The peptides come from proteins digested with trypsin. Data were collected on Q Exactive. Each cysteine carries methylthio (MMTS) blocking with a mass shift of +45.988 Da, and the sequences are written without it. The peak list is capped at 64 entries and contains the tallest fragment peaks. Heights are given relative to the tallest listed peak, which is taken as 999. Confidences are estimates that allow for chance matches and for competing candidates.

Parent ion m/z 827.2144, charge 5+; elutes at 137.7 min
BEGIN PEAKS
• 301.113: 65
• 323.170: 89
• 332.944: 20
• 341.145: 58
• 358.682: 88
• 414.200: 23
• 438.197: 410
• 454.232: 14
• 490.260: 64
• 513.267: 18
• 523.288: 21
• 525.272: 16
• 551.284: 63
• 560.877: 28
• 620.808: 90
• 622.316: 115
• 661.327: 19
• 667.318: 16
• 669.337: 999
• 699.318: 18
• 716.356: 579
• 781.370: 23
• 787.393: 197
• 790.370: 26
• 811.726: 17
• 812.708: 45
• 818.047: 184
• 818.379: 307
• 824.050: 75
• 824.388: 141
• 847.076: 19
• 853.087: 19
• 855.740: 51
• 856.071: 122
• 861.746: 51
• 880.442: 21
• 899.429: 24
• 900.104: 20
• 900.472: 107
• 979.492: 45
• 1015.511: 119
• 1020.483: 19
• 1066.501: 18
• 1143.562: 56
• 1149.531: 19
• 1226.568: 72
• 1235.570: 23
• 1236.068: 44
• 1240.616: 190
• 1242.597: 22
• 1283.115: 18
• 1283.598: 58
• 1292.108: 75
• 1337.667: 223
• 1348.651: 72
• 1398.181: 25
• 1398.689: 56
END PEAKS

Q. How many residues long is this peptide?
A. The peptide is 39 residues long.

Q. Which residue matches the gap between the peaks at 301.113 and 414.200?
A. The spacing comes out at 113.087. That corresponds to leucine or isoleucine (L/I), residue mass 113.084.

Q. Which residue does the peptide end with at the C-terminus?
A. R, arginine.

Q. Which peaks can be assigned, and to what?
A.
490.260,y4
716.356,y6 +PE
358.682,y6^2
787.393,y7 +A
900.472,y8 +L
1015.511,y9 +D
1143.562,y10 +Q
1240.616,y11 +P
620.808,y11^2
1337.667,y12 +P
669.337,y12^2
301.113,b3 +NGE
414.200,b4 +L
513.267,b5 +V
781.370,b7 +MH
880.442,b8 +V
979.492,b9 +V
1149.531,b22^2
790.370,b23^3 +A
1235.570,b24^2 +T
824.050,b24^3
1292.108,b25^2 +L
861.746,b25^3
1348.651,b26^2 +I
899.429,b26^3
1398.181,b27^2 +V
699.318,y6-NH3
1226.568,b24-H2O^2
1283.115,b25-H2O^2
1283.598,b25-NH3^2
323.170,int(PPQ)
341.145,int(PQD)
438.197,int(PPQD)
454.232,int(PQDL)
551.284,int(PPQDL)
622.316,int(PPQDLA)
824.388,b24^3 iso1
1236.068,b24^2 iso1
1398.689,b27^2 iso1

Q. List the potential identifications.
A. {"NGELVMHVVSEHVENAGVHSGDATLIVPPQDLAPETVDR": "99%"}

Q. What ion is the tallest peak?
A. mz=669.337; ion=y12^2; description=the last 12 residues (PPQDLAPETVDR), charge 2+

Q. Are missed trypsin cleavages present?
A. Zero missed sites.